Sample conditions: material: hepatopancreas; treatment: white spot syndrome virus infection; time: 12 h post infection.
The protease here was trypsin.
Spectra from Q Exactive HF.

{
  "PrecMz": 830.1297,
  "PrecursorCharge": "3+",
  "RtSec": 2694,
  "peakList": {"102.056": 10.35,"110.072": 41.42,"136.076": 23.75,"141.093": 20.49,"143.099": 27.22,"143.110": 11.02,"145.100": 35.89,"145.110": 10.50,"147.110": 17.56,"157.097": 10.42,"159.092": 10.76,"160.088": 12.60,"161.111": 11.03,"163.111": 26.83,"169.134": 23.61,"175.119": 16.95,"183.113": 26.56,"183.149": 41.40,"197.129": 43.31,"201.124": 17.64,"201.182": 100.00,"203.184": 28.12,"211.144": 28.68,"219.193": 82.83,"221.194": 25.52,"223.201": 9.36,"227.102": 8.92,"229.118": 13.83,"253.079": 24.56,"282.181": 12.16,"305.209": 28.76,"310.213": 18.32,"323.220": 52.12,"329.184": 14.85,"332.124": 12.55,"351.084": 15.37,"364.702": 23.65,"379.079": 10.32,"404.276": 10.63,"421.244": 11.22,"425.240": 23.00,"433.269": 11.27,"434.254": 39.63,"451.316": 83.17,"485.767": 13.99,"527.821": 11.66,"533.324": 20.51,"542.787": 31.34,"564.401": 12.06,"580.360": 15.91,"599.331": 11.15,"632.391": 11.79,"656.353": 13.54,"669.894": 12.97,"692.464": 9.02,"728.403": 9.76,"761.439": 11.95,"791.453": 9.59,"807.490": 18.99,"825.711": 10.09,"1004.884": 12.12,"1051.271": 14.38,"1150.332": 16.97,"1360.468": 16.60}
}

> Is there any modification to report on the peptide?
Yes, the peptide carries an iTRAQ 8-plex tag on the N-terminus and an iTRAQ 8-plex tag on K16.

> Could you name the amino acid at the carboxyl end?
Lysine [K].

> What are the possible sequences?
1. [iTRAQ8plex]-QSHALENLNQEIDQLK[iTRAQ8plex] (99%)

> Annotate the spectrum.
imm E (102.056), imm H (110.072), b3++ (329.184), b4++ (364.702), b5++ (421.244), b1 (433.269), y1 (451.316), b6++ (485.767), b7++ (542.787), y2 (564.401), b8++ (599.331), b9++ (656.353), y3 (692.464), b4 (728.403), y4 (807.490)